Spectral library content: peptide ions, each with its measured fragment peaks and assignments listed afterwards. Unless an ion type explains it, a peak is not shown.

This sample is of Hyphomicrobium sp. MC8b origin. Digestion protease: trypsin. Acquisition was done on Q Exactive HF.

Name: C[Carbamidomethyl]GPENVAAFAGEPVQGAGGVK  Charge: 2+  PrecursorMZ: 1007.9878
147.1123   43 y1
197.1280   36 internal PV
199.1078   74 internal PE-CO
214.1177   34 internal NV
218.0594   44 b2
227.1022   305 internal PE
284.1241   114 internal GPE
315.1111   112 b3
325.1872   151 internal PVQ
341.1450   349 internal PEN
360.2231   153 y4
361.1844   31 internal AAFA
426.1438   31 b4-H2O
431.2589   109 y5
440.2131   103 internal PENV
444.1544   218 b4
453.2459   33 internal PVQGA
488.2833   381 y6
511.2502   37 internal PENVA
540.1889   41 b5-H2O
541.1719   247 b5-NH3
558.1962   88 b5
599.3137   176 y7-NH3
616.3436   155 y7
639.2562   36 b6-H2O
640.2377   339 b6-NH3
657.2617   87 b6
711.2747   115 b7-NH3
782.3152   77 b8-NH3
795.4373   37 y9-NH3
812.4614   999 y9
941.5099   71 y10
998.5273   473 y11
1069.5574   393 y12
1216.6344   382 y13
1287.6746   354 y14
1358.7059   613 y15
1457.7557   89 y16
Assignment confidence: 0.99

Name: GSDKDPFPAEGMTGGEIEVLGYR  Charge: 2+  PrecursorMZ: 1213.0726
175.1185   55 y1
217.1337   140 internal PF-CO
245.1292   50 internal PF
395.2054   123 y3
508.2888   130 y4
607.3552   224 y5
736.3953   49 y6
849.4732   56 y7
961.4984   243 y8-NH3
1035.5387   56 y9
1092.5569   185 y10
1193.6208   245 y11
1204.0618   45 precursor-H2O++
1232.5182   44 b12
1324.6635   48 y12
1325.6659   49 y12 isotope
1381.6759   999 y13
Assignment confidence: 0.98

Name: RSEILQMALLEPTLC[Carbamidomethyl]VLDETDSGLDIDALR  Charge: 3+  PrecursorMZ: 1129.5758
232.1114   48 internal QM-CO
260.1052   45 internal QM
288.2028   51 y2
294.1798   92 y5++
359.2394   345 y3
364.2074   47 b6++
373.1864   85 b3
444.2260   47 internal LQMA
465.2468   100 b8++
472.2228   65 internal PTLC[Carbamidomethyl]
474.2679   181 y4
486.2651   49 b4
488.2176   42 internal C[Carbamidomethyl]VLD
521.7895   70 b9++
571.2896   55 internal PTLC[Carbamidomethyl]V
578.3316   44 b10++
587.3511   257 y5
599.3507   59 b5
684.3671   48 y6-H2O
702.3801   153 y6
727.4099   193 b6
815.4591   54 y7
830.4504   50 a7
858.4528   138 b7
872.4844   188 y8
929.4854   299 b8
959.5168   441 y9
1042.5717   438 b9
1074.5402   237 y10
1127.6626   142 a10
1155.6578   382 b10
1175.5917   294 y11
1256.7009   201 a11
1284.6971   999 b11
1287.6160   157 y12-NH3
1304.6331   211 y12
1401.6366   70 y13-H2O
1402.6366   76 y13-NH3
1419.6555   372 y13
1514.7281   54 b27++
1532.7474   330 y14
1595.8683   70 b14
1631.8259   88 y15
1791.8350   109 y16
2103.0498   89 y19
Assignment confidence: 0.99